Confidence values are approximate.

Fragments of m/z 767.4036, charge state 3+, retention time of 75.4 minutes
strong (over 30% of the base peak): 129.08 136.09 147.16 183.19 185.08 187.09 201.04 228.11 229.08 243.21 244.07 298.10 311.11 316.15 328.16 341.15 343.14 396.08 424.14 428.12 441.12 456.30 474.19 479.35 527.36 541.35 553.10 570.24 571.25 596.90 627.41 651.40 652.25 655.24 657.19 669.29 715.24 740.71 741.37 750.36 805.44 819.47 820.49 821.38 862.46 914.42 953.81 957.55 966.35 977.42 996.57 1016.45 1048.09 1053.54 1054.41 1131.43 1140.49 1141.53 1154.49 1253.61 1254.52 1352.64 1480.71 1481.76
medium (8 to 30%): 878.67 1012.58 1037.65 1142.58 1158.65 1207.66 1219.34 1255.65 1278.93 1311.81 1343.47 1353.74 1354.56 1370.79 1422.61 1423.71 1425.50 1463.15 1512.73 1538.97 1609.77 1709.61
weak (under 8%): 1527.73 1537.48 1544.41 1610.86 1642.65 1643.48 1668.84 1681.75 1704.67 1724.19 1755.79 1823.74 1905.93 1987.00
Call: no reliable match

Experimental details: Biological source: Xenopus laevis. Recorded for this sample: material: egg extract; extract: biotinylated H3.3 N-terminal tail peptide pull-down, streptavidin beads. The protease here was trypsin. These are HCD spectra acquired on Orbitrap Fusion. Fragment m/z values are accurate only to about 0.5.